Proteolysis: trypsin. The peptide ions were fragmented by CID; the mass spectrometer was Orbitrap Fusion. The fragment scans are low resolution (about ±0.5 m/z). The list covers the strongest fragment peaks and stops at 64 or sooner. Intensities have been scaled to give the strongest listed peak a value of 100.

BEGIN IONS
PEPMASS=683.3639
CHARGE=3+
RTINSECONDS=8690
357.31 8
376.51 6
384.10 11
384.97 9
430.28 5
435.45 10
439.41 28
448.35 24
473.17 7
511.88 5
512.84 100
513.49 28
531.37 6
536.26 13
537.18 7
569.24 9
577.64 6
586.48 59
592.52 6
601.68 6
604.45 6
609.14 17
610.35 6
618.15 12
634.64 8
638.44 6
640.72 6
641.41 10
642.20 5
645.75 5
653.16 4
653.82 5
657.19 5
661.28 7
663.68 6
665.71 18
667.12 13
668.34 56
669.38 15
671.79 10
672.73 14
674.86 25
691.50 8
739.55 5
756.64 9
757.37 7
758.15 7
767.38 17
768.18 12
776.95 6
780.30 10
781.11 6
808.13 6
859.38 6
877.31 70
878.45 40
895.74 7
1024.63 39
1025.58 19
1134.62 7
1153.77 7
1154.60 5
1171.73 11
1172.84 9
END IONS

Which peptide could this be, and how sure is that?
(tmt)-EPIVVQEFPLMTEMR, 99%

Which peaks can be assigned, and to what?
536.26 [y4] | 667.12 [y5 +M] | 780.30 [y6 +L] | 877.31 [y7 +P] | 439.41 [y7++] | 641.41 [y10++ +QEF] | 569.24 [b3 +(tmt)-EPI] | 668.34 [b4 +V] | 767.38 [b5 +V] | 448.35 [b6++ +Q] | 1171.73 [b8 +EF] | 586.48 [b8++] | 512.84 [y8++ or b7++] | 1024.63 [b7 or y8] | 669.38 [b4 isotope] | 781.11 [y6 isotope] | 878.45 [y7 isotope] | 1172.84 [b8 isotope]

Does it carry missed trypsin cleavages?
No site was missed.